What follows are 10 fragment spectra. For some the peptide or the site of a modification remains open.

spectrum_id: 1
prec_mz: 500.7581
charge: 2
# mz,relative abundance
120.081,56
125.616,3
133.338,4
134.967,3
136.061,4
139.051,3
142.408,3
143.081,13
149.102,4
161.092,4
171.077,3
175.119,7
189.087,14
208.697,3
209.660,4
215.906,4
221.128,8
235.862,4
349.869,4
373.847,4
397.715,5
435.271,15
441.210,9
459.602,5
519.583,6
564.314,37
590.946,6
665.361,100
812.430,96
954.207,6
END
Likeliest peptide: STFTEFLR - 99%
Elemental formula: C46H69N11O14 | Bonds covered: 5 of 7
Peak annotations:
* 175.12 = y1
* 435.27 = y3
* 564.31 = y4
* 665.36 = y5
* 812.43 = y6
* 189.09 = b2
* 397.72 = y6-H2O(2+)
* 171.08 = b2-H2O
* 161.09 = a2
* 120.08 = Imm-F

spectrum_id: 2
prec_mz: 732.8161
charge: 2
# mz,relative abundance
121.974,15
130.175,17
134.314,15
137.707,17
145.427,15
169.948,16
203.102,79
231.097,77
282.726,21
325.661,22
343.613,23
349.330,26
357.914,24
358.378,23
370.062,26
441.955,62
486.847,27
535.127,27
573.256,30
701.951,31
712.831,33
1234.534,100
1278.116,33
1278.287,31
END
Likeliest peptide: TEEELEDLEDDK - 60%
Peak annotations:
* 1234.53 = y10
* 231.10 = b2
* 203.10 = a2

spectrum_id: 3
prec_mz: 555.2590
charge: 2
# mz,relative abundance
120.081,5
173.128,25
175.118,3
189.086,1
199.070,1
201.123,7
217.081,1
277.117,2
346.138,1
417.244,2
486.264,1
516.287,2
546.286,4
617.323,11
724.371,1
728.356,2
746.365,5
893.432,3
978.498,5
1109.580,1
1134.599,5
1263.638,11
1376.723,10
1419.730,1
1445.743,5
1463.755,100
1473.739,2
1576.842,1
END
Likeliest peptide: ESFEAELER - 99%
Elemental formula: C47H72N12O19 | Bonds covered: 6 of 8
Peak annotations:
* 175.12 = y1
* 417.24 = y3
* 546.29 = y4
* 617.32 = y5
* 746.37 = y6
* 893.43 = y7
* 217.08 = b2
* 728.36 = y6-H2O
* 199.07 = b2-H2O
* 346.14 = b3-H2O
* 189.09 = a2
* 120.08 = Imm-F

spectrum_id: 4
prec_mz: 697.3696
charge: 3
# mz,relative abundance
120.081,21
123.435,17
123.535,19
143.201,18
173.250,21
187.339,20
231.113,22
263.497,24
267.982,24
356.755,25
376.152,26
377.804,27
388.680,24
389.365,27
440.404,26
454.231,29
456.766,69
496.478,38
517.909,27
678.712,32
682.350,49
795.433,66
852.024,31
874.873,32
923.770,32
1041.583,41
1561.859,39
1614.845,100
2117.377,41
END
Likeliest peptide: QFSLPDYVVFVISEYRK - 90%
Elemental formula: C100H148N22O27 | Bonds covered: 4 of 16
Peak annotations:
* 682.35 = y5
* 795.43 = y6
* 1041.58 = y8
* 1614.85 = y13
* 376.15 = int. PDY
* 120.08 = Imm-F

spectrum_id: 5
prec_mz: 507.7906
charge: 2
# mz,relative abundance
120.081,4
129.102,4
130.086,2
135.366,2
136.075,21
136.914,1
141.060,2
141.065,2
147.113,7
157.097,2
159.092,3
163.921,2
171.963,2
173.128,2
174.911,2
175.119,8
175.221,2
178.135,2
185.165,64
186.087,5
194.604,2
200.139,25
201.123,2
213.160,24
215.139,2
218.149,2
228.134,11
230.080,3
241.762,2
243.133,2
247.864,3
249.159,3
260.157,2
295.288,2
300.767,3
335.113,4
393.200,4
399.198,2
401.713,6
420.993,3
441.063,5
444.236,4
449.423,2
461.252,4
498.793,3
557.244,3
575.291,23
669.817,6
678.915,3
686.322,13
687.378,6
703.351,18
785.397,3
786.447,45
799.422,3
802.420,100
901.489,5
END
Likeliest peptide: LVVQNGWAK - 99%
Elemental formula: C47H75N13O12 | Bonds covered: 7 of 8
Peak annotations:
* 147.11 = y1
* 218.15 = y2
* 461.25 = y4
* 575.29 = y5
* 703.35 = y6
* 802.42 = y7
* 401.71 = y7(2+)
* 901.49 = y8
* 213.16 = b2
* 129.10 = y1-H2O
* 130.09 = y1-NH3
* 200.14 = y2-H2O
* 201.12 = y2-NH3
* 686.32 = y6-NH3
* 785.40 = y7-NH3
* 393.20 = y7-NH3(2+)
* 185.17 = a2
* 228.13 = int. VQ
* 399.20 = int. VQNG
* 159.09 = Imm-W

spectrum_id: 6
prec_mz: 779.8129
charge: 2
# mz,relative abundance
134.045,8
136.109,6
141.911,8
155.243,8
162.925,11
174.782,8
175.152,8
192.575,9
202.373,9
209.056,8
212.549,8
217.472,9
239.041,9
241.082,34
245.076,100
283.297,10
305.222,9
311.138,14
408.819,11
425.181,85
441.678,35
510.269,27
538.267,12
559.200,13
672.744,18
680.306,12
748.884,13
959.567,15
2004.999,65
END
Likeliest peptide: YFNIAENEGEEED - 90%
Elemental formula: C66H91N15O29 | Bonds covered: 4 of 12
Peak annotations:
* 134.05 = y1
* 311.14 = b2
* 425.18 = b3
* 538.27 = b4
* 245.08 = y2-H2O
* 510.27 = a4

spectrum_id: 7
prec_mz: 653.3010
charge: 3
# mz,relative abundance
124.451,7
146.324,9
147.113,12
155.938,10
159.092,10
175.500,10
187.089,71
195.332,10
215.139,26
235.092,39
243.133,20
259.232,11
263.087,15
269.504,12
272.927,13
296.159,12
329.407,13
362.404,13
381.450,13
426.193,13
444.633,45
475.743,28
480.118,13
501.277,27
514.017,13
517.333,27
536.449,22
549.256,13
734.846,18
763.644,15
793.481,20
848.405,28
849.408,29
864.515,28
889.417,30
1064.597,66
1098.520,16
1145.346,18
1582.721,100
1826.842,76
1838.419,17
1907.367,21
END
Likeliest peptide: MMINEELHASWDQPTR - 90%
Elemental formula: C83H128N24O27S2 | Bonds covered: 7 of 15
Peak annotations:
* 501.28 = y4
* 889.42 = y7
* 549.26 = y9(2+)
* 734.85 = y12(2+)
* 1582.72 = y13
* 848.41 = y14(2+)
* 1826.84 = y15
* 263.09 = b2
* 235.09 = a2
* 159.09 = Imm-W

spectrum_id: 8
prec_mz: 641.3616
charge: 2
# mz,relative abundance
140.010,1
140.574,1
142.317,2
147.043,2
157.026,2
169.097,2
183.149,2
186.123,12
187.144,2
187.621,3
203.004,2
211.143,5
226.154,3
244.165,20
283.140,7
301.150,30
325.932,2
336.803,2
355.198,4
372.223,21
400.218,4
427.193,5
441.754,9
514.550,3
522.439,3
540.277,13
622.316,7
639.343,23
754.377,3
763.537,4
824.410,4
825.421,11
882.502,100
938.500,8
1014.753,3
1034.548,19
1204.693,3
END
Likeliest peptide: VSNVPSNQLVPK - 90%
Elemental formula: C56H96N16O18 | Bonds covered: 3 of 11
Peak annotations:
* 244.17 = y2
* 882.50 = y8
* 441.75 = y8(2+)
* 301.15 = b3
* 400.22 = b4
* 226.15 = y2-H2O
* 169.10 = b2-H2O
* 283.14 = b3-H2O
* 372.22 = a4
* 427.19 = int. PSNQ
* 540.28 = int. PSNQL
* 639.34 = int. PSNQLV

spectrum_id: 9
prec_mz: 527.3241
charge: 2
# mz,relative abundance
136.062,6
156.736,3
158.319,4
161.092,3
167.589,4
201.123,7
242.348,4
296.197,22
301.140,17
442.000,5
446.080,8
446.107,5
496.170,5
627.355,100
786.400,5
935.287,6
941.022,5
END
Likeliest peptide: ISLIPNQLR - 90%
Elemental formula: C47H84N14O13 | Bonds covered: 2 of 8
Peak annotations:
* 627.36 = y5
* 201.12 = b2
* 296.20 = b3-H2O

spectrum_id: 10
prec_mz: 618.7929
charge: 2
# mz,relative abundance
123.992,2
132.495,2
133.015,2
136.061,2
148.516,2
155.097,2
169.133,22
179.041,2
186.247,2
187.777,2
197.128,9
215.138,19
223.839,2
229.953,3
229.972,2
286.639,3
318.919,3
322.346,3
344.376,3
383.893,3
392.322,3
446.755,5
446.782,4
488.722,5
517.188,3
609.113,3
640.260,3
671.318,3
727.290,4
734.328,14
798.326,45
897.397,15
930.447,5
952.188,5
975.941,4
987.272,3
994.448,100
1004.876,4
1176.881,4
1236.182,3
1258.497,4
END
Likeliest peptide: EIPVASM(ox)DSSGK - 90%
Elemental formula: C50H85N13O21S | Bonds covered: 5 of 11
Peak annotations:
* 640.26 = y6
* 727.29 = y7
* 798.33 = y8
* 897.40 = y9
* 994.45 = y10
* 734.33 = y8-CH4SO
* 930.45 = y10-CH4SO
* 488.72 = y10-H2O(2+)
* 215.14 = a2
* 169.13 = int. PV-CO
* 197.13 = int. PV

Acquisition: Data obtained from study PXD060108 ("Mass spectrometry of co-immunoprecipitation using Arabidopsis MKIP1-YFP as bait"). Sample organism: Arabidopsis thaliana. Proteolysis: trypsin. Tandem mass spectra were obtained on Q Exactive. Fragment m/z values are singly charged equivalents where a charge could be assigned, and as recorded otherwise.